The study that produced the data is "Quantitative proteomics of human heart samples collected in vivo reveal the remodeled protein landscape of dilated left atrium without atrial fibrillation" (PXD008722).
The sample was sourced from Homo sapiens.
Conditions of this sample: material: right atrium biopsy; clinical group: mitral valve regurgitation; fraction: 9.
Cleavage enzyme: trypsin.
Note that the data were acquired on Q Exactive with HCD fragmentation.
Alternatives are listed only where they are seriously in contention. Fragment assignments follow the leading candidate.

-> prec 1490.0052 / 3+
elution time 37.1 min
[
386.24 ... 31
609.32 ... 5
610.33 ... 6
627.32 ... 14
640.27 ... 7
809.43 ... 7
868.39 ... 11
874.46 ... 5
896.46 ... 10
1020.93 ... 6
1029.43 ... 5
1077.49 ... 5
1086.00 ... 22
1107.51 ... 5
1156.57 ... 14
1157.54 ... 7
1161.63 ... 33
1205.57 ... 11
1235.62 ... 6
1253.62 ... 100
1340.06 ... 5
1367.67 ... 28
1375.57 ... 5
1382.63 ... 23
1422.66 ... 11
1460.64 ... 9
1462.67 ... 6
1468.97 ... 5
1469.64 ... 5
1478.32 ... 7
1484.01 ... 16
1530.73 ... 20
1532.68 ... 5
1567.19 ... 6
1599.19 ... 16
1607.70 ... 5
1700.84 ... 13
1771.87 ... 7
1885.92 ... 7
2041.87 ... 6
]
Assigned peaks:
386.24 y4+
609.32 b5+
610.33 y6+
627.32 y12++
809.43 y8+
874.46 b7+
896.46 y9+
1020.93 b17-NH3++
1029.43 b17++
1156.57 y11+
1205.57 y22++
1235.62 y12-H2O+
1253.62 y12+
1340.06 b22-NH3++
1367.67 y13+
1375.57 b23-NH3++
1460.64 b25-NH3++
1484.01 p-NH3+++
1530.73 y14+
1532.68 b13+
1567.19 y28-H2O++
1599.19 b27-NH3++
1607.70 b27++
1700.84 y16+
1771.87 y17+
1885.92 y18+
Proposed peptide: QIHMVHKPDDDTDM[Oxidation]YNTPYTYNAGLYNPPYSAQSHPAAK at M+1 0.85
Formula: C197H284N52O64S2
Calculated monoisotopic mass: 4466.0008 Da
Explained intensity: 70%
Bonds covered: 15 of 38
Protein match: Sorbin and SH3 domain-containing protein 2 (SORBS2, O94875)
Protein positions: 104-142
Protein's organism: Homo sapiens
Measured neutral mass: 4466.994 Da (M+1 peak)